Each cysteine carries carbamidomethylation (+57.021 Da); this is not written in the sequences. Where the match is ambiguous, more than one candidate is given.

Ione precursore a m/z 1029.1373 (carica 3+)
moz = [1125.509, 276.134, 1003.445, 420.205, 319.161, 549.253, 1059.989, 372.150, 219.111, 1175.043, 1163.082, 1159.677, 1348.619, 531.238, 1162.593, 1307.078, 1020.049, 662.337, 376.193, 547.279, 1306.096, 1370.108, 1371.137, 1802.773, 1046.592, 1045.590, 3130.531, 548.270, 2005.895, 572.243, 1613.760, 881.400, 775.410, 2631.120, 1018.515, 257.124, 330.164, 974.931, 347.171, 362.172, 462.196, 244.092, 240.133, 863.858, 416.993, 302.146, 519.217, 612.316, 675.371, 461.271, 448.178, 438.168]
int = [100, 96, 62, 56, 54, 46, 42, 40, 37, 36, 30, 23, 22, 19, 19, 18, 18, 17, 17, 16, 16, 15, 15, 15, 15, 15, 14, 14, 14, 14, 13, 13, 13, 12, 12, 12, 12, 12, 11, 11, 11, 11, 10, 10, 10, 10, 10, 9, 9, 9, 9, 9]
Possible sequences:
1. AFGAGADFVMLGGMFAGHDQSGGELIETN[Deamidated]GK 0.95
Mods: deamidation on N29
Chemical formula: C134H201N35O45S2
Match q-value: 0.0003
Protein: GMP reductase (TRIADDRAFT_63276, B3RVD3)
Observed mass: 3084.390 Da
Ion assignments: 219.111 -> b2, 244.092 -> DQ internal, 257.124 -> GAGA internal, 276.134 -> b3, 319.161 -> y3, 347.171 -> b4, 362.172 -> DFV internal, 420.205 -> y4, 531.238 -> y5-H2O, 549.253 -> y5, 572.243 -> b7-H2O, 662.337 -> y6, 775.410 -> y7, 974.931 -> y19^2, 1003.445 -> y20^2, 1018.515 -> y10, 1059.989 -> y21^2, 1125.509 -> y22^2, 1175.043 -> y23^2, 1306.096 -> y25^2, 1348.619 -> y13, 1370.108 -> y27^2, 1613.760 -> y16, 2005.895 -> y20

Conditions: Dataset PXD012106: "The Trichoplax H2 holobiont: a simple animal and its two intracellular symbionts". Biological source: Trichoplax sp. H2. Sample conditions: material: whole animals. Cleaved with trypsin. Setup: Q Exactive, HCD.